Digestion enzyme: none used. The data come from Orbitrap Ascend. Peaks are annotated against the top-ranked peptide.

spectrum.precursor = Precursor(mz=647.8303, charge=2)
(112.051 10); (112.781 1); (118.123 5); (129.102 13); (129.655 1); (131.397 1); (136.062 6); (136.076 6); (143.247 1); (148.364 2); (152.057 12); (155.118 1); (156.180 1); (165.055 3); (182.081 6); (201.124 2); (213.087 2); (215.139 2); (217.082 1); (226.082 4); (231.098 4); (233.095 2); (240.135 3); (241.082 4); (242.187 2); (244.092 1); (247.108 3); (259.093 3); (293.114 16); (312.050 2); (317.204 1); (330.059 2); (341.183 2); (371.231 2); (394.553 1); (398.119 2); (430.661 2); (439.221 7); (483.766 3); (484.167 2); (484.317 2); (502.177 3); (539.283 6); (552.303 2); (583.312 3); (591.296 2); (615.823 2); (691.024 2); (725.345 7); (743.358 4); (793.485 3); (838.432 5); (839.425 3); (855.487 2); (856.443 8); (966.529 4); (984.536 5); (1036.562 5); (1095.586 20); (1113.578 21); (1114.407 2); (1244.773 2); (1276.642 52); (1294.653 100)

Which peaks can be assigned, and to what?
* 182.08 = y1 +Y
* 439.22 = y3 +KE
* 552.30 = y4 +L
* 793.49 = y6 +KL
* 1036.56 = y8 +NE
* 583.31 = y9 2+ +E
* 259.09 = b2 +EE
* 502.18 = b4 +NE
* 743.36 = b6 +KL
* 856.44 = b7 +L
* 984.54 = b8 +K
* 1113.58 = b9 +E
* 293.11 = y2-H2O
* 241.08 = b2-H2O
* 484.17 = b4-H2O
* 725.35 = b6-H2O
* 838.43 = b7-H2O
* 966.53 = b8-H2O
* 483.77 = b8-H2O 2+
* 231.10 = a2
* 1294.65 = p
* 371.23 = internal EKL
* 484.32 = internal EKLL
* 136.08 = imm. Y

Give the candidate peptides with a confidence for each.
EENEKLLKEY
Estimated probability: 99%

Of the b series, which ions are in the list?
b2, b4, b6, b7, b8 and b9.

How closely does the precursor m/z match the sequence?
Computed m/z 647.8299, giving +0.6 ppm error.

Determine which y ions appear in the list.
y1, y3, y4, y6, y8 and y9.

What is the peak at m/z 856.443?
At m/z 856.443: b7, corresponding to the first 7 residues (EENEKLL), charge 1+.